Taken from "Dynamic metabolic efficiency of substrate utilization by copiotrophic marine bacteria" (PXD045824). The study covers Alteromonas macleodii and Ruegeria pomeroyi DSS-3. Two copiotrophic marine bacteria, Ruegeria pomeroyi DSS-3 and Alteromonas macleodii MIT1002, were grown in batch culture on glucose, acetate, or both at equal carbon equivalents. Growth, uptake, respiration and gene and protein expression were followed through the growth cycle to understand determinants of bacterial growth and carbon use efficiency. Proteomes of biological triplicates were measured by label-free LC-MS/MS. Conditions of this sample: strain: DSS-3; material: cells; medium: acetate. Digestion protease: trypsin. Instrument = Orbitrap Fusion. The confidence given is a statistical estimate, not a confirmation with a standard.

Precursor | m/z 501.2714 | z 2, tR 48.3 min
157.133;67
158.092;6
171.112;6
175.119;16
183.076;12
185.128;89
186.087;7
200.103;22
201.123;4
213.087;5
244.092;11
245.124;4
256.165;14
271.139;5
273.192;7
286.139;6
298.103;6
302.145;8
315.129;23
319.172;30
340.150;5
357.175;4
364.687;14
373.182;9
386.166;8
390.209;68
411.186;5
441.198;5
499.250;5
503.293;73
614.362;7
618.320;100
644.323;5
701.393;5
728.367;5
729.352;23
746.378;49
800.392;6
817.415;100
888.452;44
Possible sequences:
* LAAQDIAGSR: 99%
Elemental formula: C41H72N14O15 | Mass error: -1.9 ppm | Explained intensity: 90% | Bonds covered: 8 of 9 | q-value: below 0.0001 | Species: Ruegeria pomeroyi | Precursor neutral mass: 1000.528 Da | Stretches of unproven order: G8-S9
Fragment annotation:
157.133;67 a2
158.092;6 y1-NH3
171.112;6 unknown
175.119;16 y1
183.076;12 unknown
185.128;89 b2
186.087;7 unknown
200.103;22 int AQ
201.123;4 unknown
213.087;5 unknown
244.092;11 int QD
245.124;4 y2-NH3
256.165;14 b3
271.139;5 int AAQ
273.192;7 unknown
286.139;6 unknown
298.103;6 unknown
302.145;8 y3-NH3
315.129;23 int AQD
319.172;30 y3
340.150;5 unknown
357.175;4 int QDI
364.687;14 y7-H2O 2+
373.182;9 y4-NH3
386.166;8 int AAQD
390.209;68 y4
411.186;5 unknown
441.198;5 unknown
499.250;5 b5
503.293;73 y5
614.362;7 unknown
618.320;100 y6
644.323;5 unknown
701.393;5 unknown
728.367;5 y7-H2O
729.352;23 y7-NH3
746.378;49 y7
800.392;6 y8-NH3
817.415;100 y8
888.452;44 y9